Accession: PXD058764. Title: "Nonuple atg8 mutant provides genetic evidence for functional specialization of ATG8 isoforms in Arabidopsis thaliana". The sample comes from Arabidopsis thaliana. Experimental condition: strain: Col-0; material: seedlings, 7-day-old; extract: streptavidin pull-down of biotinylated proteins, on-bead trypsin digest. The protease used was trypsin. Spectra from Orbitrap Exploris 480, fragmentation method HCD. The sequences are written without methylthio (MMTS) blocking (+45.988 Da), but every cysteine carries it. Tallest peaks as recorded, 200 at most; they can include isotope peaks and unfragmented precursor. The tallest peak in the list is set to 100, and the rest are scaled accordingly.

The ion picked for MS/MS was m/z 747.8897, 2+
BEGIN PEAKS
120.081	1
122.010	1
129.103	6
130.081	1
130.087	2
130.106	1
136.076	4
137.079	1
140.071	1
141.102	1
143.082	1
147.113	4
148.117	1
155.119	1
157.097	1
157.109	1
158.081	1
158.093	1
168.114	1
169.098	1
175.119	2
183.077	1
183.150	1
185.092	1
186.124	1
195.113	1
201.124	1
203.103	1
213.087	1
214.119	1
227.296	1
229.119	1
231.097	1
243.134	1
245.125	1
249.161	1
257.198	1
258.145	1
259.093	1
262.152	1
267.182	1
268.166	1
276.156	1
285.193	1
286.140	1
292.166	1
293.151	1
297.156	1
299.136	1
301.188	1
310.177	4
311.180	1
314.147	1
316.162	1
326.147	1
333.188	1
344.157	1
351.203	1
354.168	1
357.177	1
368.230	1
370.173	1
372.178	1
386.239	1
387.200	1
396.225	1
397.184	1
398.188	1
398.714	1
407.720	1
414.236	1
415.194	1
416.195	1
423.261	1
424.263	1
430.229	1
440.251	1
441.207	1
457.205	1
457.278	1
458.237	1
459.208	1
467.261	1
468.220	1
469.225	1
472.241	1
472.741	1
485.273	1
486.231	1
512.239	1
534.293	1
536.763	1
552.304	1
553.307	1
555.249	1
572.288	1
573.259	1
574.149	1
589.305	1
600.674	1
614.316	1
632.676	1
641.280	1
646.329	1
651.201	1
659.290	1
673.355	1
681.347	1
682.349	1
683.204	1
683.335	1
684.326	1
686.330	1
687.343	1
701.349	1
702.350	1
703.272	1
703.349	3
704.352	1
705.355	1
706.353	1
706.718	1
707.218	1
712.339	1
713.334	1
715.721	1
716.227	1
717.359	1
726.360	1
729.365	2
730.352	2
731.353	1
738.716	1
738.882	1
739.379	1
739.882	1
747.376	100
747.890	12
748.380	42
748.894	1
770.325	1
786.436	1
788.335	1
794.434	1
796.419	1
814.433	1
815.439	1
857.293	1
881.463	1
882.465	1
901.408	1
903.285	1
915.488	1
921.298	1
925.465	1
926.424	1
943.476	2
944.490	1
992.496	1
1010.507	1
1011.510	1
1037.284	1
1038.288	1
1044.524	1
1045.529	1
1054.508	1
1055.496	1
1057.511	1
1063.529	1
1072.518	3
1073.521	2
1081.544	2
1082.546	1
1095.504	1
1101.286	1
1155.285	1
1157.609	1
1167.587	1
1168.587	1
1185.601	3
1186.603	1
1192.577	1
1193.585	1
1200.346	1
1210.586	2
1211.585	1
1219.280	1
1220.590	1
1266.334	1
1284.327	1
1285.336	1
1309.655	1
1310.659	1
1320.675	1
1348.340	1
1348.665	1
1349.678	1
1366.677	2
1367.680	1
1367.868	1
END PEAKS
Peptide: KGVEAESIEELYK, 0.99
Elemental formula: C66H107N15O24; Calculated monoisotopic mass: 1493.7613 Da; Error: +2.3 ppm; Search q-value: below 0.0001; Neutral mass: 1493.765 Da
Interpreted peaks: 129.103 y1-H2O; 130.087 y1-NH3; 130.106 y1-H2O M+1; 136.076 Imm-Y; 137.079 Imm-Y M+1; 147.113 y1; 148.117 y1 M+1; 157.097 int(GV); 168.114 b2-H2O; 169.098 b2-NH3; 186.124 b2; 201.124 int(SI); 229.119 int(VE); 231.097 int(EE-CO); 243.134 int(IE); 257.198 a3; 259.093 int(EE); 267.182 b3-H2O; 268.166 b3-NH3; 285.193 b3; 286.140 int(GVE); 292.166 y2-H2O; 293.151 y2-NH3; 310.177 y2; 311.180 y2 M+1; 354.168 int(IEE-H2O); 357.177 int(GVEA); 372.178 int(IEE); 386.239 a4; 396.225 b4-H2O; 398.714 b8-H2O²⁺; 407.720 b8²⁺; 414.236 b4; 423.261 y3; 424.263 y3 M+1; 457.278 a5; 459.208 int(ESIE); 467.261 b5-H2O; 472.241 b9²⁺; 472.741 b9²⁺ M+1; 485.273 b5; 534.293 y4-H2O; 536.763 b10²⁺; 552.304 y4; 553.307 y4 M+1; 614.316 b6; 646.329 y11-H2O²⁺; 673.355 a7; 681.347 y5; 682.349 y5 M+1; 683.335 b7-H2O; 684.326 b7-NH3; 701.349 b7; 702.350 b7 M+1; 738.882 prec-H2O²⁺; 739.379 prec-NH3²⁺; 739.882 prec-NH3²⁺ M+1; 747.890 prec²⁺; 786.436 a8; 794.434 y6; 796.419 b8-H2O; 814.433 b8; 815.439 b8 M+1; 881.463 y7; 882.465 y7 M+1; 925.465 b9-H2O; 943.476 b9; 992.496 y8-H2O; 1010.507 y8; 1011.510 y8 M+1; 1044.524 a10; 1045.529 a10 M+1; 1054.508 b10-H2O; 1055.496 b10-NH3; 1063.529 y9-H2O; 1072.518 b10; 1073.521 b10 M+1; 1081.544 y9; 1082.546 y9 M+1; 1157.609 a11; 1167.587 b11-H2O; 1168.587 b11-H2O M+1; 1185.601 b11; 1186.603 b11 M+1; 1192.577 y10-H2O; 1193.585 y10-H2O M+1; 1210.586 y10; 1211.585 y10 M+1; 1309.655 y11; 1310.659 y11 M+1; 1320.675 a12; 1348.665 b12; 1349.678 b12 M+1; 1366.677 y12; 1367.680 y12 M+1